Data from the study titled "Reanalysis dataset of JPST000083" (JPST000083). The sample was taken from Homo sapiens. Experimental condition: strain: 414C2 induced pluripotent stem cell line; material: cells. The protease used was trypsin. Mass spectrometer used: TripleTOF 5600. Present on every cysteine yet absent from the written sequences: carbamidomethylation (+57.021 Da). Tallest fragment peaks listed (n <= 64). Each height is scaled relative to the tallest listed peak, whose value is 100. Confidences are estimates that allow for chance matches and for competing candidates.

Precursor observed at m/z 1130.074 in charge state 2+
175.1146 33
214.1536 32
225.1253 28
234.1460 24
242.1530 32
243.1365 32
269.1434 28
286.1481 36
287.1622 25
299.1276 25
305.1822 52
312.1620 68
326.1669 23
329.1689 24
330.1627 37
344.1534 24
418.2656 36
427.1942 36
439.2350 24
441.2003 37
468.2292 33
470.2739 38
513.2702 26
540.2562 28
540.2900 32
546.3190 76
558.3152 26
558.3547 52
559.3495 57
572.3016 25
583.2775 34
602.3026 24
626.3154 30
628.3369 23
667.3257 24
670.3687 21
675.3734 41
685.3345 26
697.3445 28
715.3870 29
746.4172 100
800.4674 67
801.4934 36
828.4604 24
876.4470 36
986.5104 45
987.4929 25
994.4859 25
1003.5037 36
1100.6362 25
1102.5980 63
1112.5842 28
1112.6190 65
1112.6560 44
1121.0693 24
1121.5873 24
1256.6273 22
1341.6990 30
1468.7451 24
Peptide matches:
- QLSQTQSQQQVQEAEGALASK: 0.90
Calculated monoisotopic mass: 2258.1139 Da | Bond coverage: 8 of 20 | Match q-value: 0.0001 | From protein: Transcription factor 7-like 1 (TCF7L1, Q9HCS4) | Taxon: Homo sapiens | Neutral mass: 2258.133 Da
Assignments:
746.4172	y(8)
546.3190	y(6)
305.1822	y(3)
675.3734	y(7)
418.2656	y(4)
1003.5037	y(10)
242.1530	b(2)
214.1536	a(2)
225.1253	b(2)-NH3
1468.7451	y(14)-H2O
439.2350	b(4)-H2O
1121.0693	precursor-H2O++
234.1460	y(2)
1256.6273	b(11)